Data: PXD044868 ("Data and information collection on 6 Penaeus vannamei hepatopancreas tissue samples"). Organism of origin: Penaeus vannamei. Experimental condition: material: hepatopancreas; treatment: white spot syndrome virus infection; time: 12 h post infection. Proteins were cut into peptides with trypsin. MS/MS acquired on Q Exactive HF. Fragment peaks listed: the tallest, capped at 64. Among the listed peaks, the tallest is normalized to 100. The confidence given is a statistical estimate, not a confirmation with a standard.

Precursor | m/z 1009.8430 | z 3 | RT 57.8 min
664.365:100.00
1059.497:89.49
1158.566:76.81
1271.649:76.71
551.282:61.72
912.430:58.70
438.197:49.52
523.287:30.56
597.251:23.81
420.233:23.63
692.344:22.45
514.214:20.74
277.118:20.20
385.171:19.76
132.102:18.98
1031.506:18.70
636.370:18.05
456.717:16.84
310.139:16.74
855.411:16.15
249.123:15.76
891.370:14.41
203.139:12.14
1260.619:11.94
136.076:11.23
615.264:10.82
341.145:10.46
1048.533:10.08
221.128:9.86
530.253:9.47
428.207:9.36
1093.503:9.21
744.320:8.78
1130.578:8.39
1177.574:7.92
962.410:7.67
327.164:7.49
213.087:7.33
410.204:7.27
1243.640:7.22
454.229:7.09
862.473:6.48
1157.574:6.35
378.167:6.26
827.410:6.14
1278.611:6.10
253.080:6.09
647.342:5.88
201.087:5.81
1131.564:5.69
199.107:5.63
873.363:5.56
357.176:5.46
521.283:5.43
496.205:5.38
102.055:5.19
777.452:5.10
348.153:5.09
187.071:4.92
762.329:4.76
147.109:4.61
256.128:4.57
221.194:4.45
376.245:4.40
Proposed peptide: (itraq8)-DTGNYGFVLPPDQIIPTGEETFEAL, 90%
Modified residues: an iTRAQ 8-plex tag on the N-terminus
Elemental formula: C131[13C]7H207N30[15N]O45
Monoisotopic mass: 3026.5068 Da
Mass error: +0.1 ppm
Matched intensity: 69%
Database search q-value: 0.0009
Specificity: one end was not made by the enzyme
Residues whose order the peaks leave open: G3-N4, P10-I15, P16-E23
Matched peaks: E immonium = 102.055, y1 = 132.102, Y immonium = 136.076, y2 = 203.139, int(PTG) = 256.128, int(PPD) = 310.139, int(PDQ) = 341.145, int(FEA) = 348.153, int(DQI) = 357.176, int(ETF) = 378.167, int(PTGE) = 385.171, b1 = 420.233, int(PPDQ) = 438.197, int(PDQI) = 454.229, int(PTGEE) = 514.214, b2 = 521.283, int(PPDQI) = 551.282, int(PPDQII) = 664.365, b4 = 692.344, a5 = 827.410, b5 = 855.411, b6 = 912.430, a7 = 1031.506, b7 = 1059.497, y10 = 1093.503, a8 = 1130.578, b8 = 1158.566, b9 = 1271.649